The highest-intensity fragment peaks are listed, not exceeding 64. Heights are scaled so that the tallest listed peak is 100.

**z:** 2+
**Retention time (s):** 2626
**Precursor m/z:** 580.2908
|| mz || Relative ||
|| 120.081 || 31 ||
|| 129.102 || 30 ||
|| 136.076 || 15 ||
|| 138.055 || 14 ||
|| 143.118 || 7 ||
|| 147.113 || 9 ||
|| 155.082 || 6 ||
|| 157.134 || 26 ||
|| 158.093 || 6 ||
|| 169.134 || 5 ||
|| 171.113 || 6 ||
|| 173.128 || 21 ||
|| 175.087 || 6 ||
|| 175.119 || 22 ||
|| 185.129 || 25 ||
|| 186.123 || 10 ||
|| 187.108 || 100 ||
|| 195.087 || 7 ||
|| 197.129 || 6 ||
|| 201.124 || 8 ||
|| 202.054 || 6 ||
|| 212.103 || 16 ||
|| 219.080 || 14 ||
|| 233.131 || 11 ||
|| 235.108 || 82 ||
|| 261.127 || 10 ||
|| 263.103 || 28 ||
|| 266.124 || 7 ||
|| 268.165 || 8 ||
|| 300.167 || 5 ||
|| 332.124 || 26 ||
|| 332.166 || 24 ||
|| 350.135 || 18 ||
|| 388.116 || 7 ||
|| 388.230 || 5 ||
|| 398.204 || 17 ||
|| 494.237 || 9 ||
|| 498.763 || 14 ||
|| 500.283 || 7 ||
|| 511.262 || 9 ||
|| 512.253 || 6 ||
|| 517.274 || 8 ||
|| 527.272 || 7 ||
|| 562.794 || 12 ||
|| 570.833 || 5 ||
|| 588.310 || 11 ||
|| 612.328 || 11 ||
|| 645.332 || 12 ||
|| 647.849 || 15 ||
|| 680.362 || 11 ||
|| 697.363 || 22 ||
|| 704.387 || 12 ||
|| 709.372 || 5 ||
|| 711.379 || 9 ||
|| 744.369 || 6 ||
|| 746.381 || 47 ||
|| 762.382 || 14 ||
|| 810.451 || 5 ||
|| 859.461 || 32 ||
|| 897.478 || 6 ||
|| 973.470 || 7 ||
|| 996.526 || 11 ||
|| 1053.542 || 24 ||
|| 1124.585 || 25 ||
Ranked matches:
- DFSIGKNPNPA, 99%
Mods: none
Calculated mass: 1158.5669 Da
Backbone bonds with an ion: 5 of 10
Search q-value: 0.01
Specificity: one end was not made by the enzyme
Annotated peaks: 120.081 = Imm-F; 187.108 = y2; 235.108 = a2; 263.103 = b2; 300.167 = int. GKN; 332.124 = b3-H2O; 350.135 = b3; 398.204 = y4; 697.363 = y7; 744.369 = b7-H2O; 762.382 = b7; 810.451 = y8; 897.478 = y9; 973.470 = b9

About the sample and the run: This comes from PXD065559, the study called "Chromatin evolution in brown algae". Sample conditions: organism: Undaria pinnatifida; medium: Provasoli enriched seawater; extract: acid-extracted histones, in-gel trypsin digest; method: Orbitrap Astral, data-dependent acquisition. Proteins were subjected to digestion with trypsin. Which fragmentation method? HCD.